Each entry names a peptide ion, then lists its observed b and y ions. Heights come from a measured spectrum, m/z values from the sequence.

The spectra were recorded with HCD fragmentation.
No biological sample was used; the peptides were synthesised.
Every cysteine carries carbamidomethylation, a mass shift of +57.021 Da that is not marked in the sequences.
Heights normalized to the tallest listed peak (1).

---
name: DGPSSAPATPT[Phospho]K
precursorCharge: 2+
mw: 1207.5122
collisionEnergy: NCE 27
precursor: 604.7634
peak_mz: [147.113,173.056,270.108,357.140,425.180,444.173,515.210,518.739,526.227,597.264,694.317,765.354,784.347,852.386,939.418,1036.471]
height: [0.070,0.050,0.090,0.100,0.200,0.090,0.250,0.670,0.060,0.040,1.000,0.370,0.090,0.380,0.190,0.040]
annotation: ["y1","b2","b3","b4","y3","b5","b6","y10²⁺","y4","y5","y6","y7","b9","y8","y9","y10"]

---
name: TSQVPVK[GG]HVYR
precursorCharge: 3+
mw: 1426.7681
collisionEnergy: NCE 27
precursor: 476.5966
peak_mz: [175.119,189.087,287.658,317.146,338.182,408.727,416.214,437.251,458.262,506.788,556.322,574.310,612.335,620.352,663.867,816.448,915.516,1012.569]
height: [0.030,0.100,0.010,0.060,0.050,0.040,0.040,0.040,0.030,1.000,0.320,0.080,0.130,0.080,0.090,0.060,0.030,0.140]
annotation: ["y1","b2","y4²⁺","b3","y2","y5²⁺","b4","y3","y6²⁺","y7²⁺","y8²⁺","y4","b6","y9²⁺","y10²⁺","y5","y6","y7"]

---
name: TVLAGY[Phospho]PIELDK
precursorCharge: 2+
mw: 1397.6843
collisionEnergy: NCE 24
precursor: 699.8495
peak_mz: [147.113,201.123,262.140,314.207,375.224,385.245,442.266,504.266,507.731,543.249,599.791,649.326,685.296,714.403,957.433,1014.454,1024.475,1085.491,1198.576]
height: [0.020,0.500,0.030,0.350,0.040,0.130,0.010,0.020,0.110,0.180,1.000,0.020,0.050,0.200,0.070,0.620,0.010,0.620,0.360]
annotation: ["y1","b2","y2","b3","y3","b4","b5","y4","y8²⁺","y9²⁺","y10²⁺","y11²⁺","b6","y6","y7","y8","b9","y9","y10"]

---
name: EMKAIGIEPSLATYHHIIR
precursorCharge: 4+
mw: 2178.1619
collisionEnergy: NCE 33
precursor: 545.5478
peak_mz: [175.119,269.677,280.161,288.203,338.206,401.287,419.738,436.579,460.222,470.262,505.780,538.346,562.322,573.307,585.315,605.838,630.328,631.329,654.365,675.405,718.886,743.412,838.468,872.455,939.516,1010.553,1123.637,1210.669]
height: [0.230,0.070,0.120,0.130,0.150,0.160,0.070,0.380,0.070,0.240,0.430,0.430,0.310,0.020,0.020,0.490,0.210,0.070,1.000,0.390,0.020,0.130,0.220,0.090,0.300,0.250,0.070,0.060]
annotation: ["y1","y4²⁺","y6³⁺","y2","y5²⁺","y3","y6²⁺","y11³⁺","b4","y7²⁺","y8²⁺","y4","y9²⁺","b5","b11²⁺","y10²⁺","b6","b17³⁺","y11²⁺","y5","y12²⁺","b7","y6","b8","y7","y8","y9","y10"]

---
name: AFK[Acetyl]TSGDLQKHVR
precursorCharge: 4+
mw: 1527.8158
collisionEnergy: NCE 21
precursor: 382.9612
peak_mz: [175.119,206.127,219.113,245.637,260.833,270.174,274.187,299.175,318.182,334.204,347.193,380.876,389.218,390.746,411.246,437.577,448.259,476.770,486.600,490.266,520.286,539.341,570.810,634.320,655.862,667.400,749.346]
height: [0.050,0.040,0.110,0.030,0.140,0.020,0.060,0.060,0.270,0.050,0.200,0.140,0.200,0.360,0.160,0.870,0.330,1.000,0.400,0.120,0.800,0.110,0.340,0.010,0.030,0.050,0.020]
annotation: ["y1","y3²⁺","b2","b4²⁺","y6³⁺","y4²⁺","y2","y7³⁺","y8³⁺","y5²⁺","y9³⁺","y10³⁺","b3","y6²⁺","y3","y11³⁺","y7²⁺","y8²⁺","y12³⁺","b4","y9²⁺","y4","y10²⁺","b6","y11²⁺","y5","b7"]

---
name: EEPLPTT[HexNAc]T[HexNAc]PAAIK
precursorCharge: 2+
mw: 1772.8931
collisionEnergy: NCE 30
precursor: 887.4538
peak_mz: [147.113,259.092,260.197,331.234,356.145,469.229,499.324,653.343,1305.678]
height: [0.090,0.800,0.060,0.070,0.530,0.250,1.000,0.020,0.260]
annotation: ["y1","b2","y2","y3","b3","b4","y5","y9²⁺","y9"]

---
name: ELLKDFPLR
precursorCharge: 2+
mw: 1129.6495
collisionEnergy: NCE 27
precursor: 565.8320
peak_mz: [175.119,243.134,288.203,356.218,385.256,388.227,444.769,484.313,501.311,532.324,599.340,647.351,746.408,775.446,888.530,956.545]
height: [0.260,0.890,0.020,0.150,0.300,0.450,0.930,0.040,0.370,0.910,0.250,1.000,0.040,0.560,0.320,0.030]
annotation: ["y1","b2","y2","b3","y3","y6²⁺","y7²⁺","b4","y8²⁺","y4","b5","y5","b6","y6","y7","b8"]